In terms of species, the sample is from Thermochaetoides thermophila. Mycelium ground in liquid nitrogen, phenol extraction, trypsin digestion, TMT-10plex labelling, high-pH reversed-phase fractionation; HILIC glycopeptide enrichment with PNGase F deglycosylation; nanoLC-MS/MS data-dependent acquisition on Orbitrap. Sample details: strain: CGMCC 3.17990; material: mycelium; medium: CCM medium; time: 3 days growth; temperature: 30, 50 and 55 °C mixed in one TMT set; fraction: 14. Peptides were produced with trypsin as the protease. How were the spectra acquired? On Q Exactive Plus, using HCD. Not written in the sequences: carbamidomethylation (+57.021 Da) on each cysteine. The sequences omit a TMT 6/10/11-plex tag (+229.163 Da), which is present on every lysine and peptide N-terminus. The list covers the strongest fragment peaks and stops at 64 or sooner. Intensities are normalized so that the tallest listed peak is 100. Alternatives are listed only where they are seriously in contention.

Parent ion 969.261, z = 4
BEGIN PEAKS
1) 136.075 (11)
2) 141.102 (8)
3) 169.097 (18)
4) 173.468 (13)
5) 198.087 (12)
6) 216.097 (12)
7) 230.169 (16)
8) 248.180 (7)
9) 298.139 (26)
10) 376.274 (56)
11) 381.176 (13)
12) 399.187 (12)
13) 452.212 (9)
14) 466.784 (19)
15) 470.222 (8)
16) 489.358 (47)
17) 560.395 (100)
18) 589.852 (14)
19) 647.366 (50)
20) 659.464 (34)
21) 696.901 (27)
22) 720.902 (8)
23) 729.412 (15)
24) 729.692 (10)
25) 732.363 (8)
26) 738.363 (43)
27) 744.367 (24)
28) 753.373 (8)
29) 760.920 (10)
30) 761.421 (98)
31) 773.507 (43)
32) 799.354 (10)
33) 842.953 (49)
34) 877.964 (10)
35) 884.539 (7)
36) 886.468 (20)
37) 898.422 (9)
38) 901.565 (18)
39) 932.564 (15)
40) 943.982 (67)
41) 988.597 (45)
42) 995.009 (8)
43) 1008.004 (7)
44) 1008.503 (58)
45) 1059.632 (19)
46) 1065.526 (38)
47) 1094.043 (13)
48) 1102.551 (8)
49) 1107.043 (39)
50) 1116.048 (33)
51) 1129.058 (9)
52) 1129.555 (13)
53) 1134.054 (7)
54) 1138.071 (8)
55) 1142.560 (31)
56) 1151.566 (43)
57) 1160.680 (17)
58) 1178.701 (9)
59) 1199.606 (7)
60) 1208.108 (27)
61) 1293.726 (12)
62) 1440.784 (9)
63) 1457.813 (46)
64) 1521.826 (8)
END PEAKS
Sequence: MKVDFVDVEYSDENTALPAETASQNVALK via the M+2 peak, probability 0.99
PTMs: only the fixed ones; Explained intensity: 83%; Bonds covered: 22 of 28; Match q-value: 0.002; Precursor neutral mass: 3873.015 Da (M+2 peak); Stretches of unproven order: M1-D4, F5-V6, P18-E20
Ion assignments: 376.27 -> y(1) +K | 489.36 -> y(2) +L | 560.40 -> y(3) +A | 659.46 -> y(4) +V | 773.51 -> y(5) +N | 901.57 -> y(6) +Q | 988.60 -> y(7) +S | 1059.63 -> y(8) +A | 1160.68 -> y(9) +T | 1457.81 -> y(12) +PAE | 729.41 -> y(12)++ | 932.56 -> b(4) | 466.78 -> b(4)++ | 1178.70 -> b(6) +FV | 589.85 -> b(6)++ | 1293.73 -> b(7) +D | 647.37 -> b(7)++ | 696.90 -> b(8)++ +V | 1521.83 -> b(9) +E | 761.42 -> b(9)++ | 842.95 -> b(10)++ +Y | 886.47 -> b(11)++ +S | 943.98 -> b(12)++ +D | 1008.50 -> b(13)++ +E | 1065.53 -> b(14)++ +N | 1116.05 -> b(15)++ +T | 1151.57 -> b(16)++ +A | 1208.11 -> b(17)++ +L | 884.54 -> y(6)-NH3 | 1440.78 -> y(12)-NH3 | 720.90 -> y(12)-NH3++ | 1107.04 -> b(15)-H2O++ | 1142.56 -> b(16)-H2O++ | 1199.61 -> b(17)-NH3++ | 141.10 -> internal-PA-CO | 169.10 -> internal-PA | 198.09 -> internal-NT-H2O | 216.10 -> internal-NT | 298.14 -> internal-PAE | 399.19 -> internal-PAET | 470.22 -> internal-PAETA | 136.08 -> Imm-Y | 230.17 -> whole tag